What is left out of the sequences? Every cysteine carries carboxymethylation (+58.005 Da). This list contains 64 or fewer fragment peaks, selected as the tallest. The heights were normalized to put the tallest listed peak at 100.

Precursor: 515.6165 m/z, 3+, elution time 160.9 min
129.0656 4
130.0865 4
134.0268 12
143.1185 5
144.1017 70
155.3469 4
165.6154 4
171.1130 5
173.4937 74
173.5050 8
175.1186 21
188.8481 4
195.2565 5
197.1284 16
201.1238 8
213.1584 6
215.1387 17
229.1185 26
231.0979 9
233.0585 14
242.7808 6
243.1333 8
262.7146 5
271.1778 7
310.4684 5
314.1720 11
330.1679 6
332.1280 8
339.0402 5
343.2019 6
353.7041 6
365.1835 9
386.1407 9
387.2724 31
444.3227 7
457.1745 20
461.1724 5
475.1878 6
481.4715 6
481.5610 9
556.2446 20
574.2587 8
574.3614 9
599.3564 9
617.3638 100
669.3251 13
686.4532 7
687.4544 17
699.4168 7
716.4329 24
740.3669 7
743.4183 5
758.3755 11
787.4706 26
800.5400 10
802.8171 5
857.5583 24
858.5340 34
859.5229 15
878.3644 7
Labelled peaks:
143.1185 internal AV-CO
171.1130 internal AV
175.1186 y1
201.1238 internal VT
213.1584 internal VL
215.1387 a2
229.1185 internal EV
231.0979 internal TE
233.0585 internal CA
243.1333 b2
271.1778 y2-NH3
330.1679 internal VTE
332.1280 internal CAV
386.1407 b3-H2O
387.2724 y3
457.1745 b4-H2O
475.1878 b4
556.2446 b5-H2O
574.2587 b5
599.3564 y5-H2O
617.3638 y5
669.3251 b6-H2O
716.4329 y6
740.3669 b7-H2O
758.3755 b7
787.4706 y7
Putative IDs: {"EICAVLAAVTEVIR": "confident"}
Error: -0.2 ppm
Matched intensity: 50%
Bonds covered: 8 of 13
Taxon: Homo sapiens
Order not fixed by the main ion series: E1-I2, C3-A4, L6-A7, T10-E11, V12-I13

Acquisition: Organism of origin: Homo sapiens. enzyme=trypsin. The instrument in this experiment was Orbitrap Fusion.